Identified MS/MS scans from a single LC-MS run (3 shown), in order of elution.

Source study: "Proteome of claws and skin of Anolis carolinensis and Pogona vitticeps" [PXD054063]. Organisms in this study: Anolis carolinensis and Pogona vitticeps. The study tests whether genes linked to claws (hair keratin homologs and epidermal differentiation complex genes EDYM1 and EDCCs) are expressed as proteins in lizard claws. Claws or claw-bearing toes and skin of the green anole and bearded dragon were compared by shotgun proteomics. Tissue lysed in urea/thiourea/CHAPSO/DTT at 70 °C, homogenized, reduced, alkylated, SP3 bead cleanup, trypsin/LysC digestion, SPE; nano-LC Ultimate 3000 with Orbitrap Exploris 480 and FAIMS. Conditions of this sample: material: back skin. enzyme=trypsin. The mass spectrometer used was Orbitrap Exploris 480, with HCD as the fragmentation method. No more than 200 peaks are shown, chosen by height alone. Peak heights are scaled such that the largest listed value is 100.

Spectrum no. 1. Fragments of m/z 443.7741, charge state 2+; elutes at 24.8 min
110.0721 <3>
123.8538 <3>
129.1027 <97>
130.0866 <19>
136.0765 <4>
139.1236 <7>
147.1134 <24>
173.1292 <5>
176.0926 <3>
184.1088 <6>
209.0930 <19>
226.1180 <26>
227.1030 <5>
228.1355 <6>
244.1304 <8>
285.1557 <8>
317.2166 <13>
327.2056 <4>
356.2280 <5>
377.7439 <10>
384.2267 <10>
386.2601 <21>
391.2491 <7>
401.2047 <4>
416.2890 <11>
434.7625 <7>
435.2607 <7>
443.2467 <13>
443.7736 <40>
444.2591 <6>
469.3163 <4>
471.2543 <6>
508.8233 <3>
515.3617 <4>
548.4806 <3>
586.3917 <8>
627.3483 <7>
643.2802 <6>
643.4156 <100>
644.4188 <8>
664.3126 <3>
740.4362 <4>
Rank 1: DKGAVVGIK
Confidence in the match: confident, 99%
Other possibilities: none close
Matched intensity: 79%
Ions assigned: y1 = 147.1134, y3 = 317.2166, y4 = 416.2890, y5 = 515.3617, y6 = 586.3917, y7 = 643.4156, y8++ = 386.2601, b2 = 244.1304, b5 = 471.2543, b7 = 627.3483, b8 = 740.4362, y1-H2O = 129.1027, y1-NH3 = 130.0866, y8-NH3++ = 377.7439, b2-H2O = 226.1180, b2-NH3 = 227.1030, p-H2O++ = 434.7625, p-NH3++ = 435.2607, p++ = 443.7736, GAV internal = 228.1355, GAVV internal = 327.2056, KGAV internal = 356.2280, y7 isotope = 644.4188

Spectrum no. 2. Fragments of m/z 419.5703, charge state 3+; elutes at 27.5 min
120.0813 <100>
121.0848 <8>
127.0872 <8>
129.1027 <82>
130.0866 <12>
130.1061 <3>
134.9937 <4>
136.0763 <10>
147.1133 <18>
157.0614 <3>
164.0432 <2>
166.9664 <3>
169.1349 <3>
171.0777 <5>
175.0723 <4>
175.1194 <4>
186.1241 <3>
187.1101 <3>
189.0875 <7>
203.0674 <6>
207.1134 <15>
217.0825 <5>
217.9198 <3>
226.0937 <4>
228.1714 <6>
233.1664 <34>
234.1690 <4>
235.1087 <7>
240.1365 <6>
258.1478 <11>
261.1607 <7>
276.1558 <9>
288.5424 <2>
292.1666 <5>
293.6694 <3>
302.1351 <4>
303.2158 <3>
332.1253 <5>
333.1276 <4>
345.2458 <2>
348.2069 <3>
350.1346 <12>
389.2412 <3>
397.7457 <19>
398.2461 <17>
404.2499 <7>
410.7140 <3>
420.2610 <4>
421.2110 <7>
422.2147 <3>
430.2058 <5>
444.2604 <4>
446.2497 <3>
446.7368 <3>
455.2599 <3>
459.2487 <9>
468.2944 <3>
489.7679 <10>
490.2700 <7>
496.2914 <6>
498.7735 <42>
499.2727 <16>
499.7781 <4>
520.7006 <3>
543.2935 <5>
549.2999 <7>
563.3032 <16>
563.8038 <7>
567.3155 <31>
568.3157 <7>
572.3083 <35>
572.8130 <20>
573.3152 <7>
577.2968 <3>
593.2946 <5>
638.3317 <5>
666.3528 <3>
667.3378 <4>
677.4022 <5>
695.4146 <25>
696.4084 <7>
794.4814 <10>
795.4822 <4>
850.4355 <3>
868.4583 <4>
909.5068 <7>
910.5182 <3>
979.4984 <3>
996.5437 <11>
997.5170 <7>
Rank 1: LFSDVKYKEK
Confidence in the match: confident, 99%
Other possibilities: none close
Matched intensity: 81%; From protein: Nebulin isoform X1 (NEB, A0ABM5F1Q5)
Ions assigned: y1 = 147.1133, y2 = 276.1558, y3 = 404.2499, y4 = 567.3155, y5 = 695.4146, y5++ = 348.2069, y6 = 794.4814, y6++ = 397.7457, y7 = 909.5068, y7++ = 455.2599, y8 = 996.5437, y8++ = 498.7735, y9++ = 572.3083, b2 = 261.1607, y1-H2O = 129.1027, y1-NH3 = 130.0866, y2-H2O = 258.1478, y4-H2O = 549.2999, y5-H2O = 677.4022, y7-H2O++ = 446.2497, y8-H2O++ = 489.7679, y9-H2O++ = 563.3032, a2 = 233.1664, SD-CO internal = 175.0723, SD internal = 203.0674, FS-CO internal = 207.1134, VK internal = 228.1714, FS internal = 235.1087, KY internal = 292.1666, SDV internal = 302.1351, FSD-H2O internal = 332.1253, FSD internal = 350.1346, KYK internal = 420.2610, YKE internal = 421.2110, imm. F = 120.0813, imm. Y = 136.0763, imm. F isotope = 121.0848, y1-H2O isotope = 130.1061, a2 isotope = 234.1690, y6++ isotope = 398.2461, YKE internal isotope = 422.2147, y8-H2O++ isotope = 490.2700, y8++ isotope = 499.2727, y8++ 2nd isotope = 499.7781, y9-H2O++ isotope = 563.8038, y4 isotope = 568.3157, y9++ isotope = 572.8130, y9++ 2nd isotope = 573.3152, y6 isotope = 795.4822, y7 isotope = 910.5182

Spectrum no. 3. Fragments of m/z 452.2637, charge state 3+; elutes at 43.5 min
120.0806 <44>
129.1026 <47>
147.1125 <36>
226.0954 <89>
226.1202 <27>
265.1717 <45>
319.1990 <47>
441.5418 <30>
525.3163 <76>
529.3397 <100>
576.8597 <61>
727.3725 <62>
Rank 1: SDPRSLAVPITAK
Confidence in the match: fairly confident, 90%
Other possibilities: none close
Matched intensity: 71%; From protein: Titin (TTN, A0ABM5EUM0)
Ions assigned: y1 = 147.1125, y3 = 319.1990, y5 = 529.3397, y5++ = 265.1717, y11++ = 576.8597, b7 = 727.3725, y1-H2O = 129.1026, PRSLA internal = 525.3163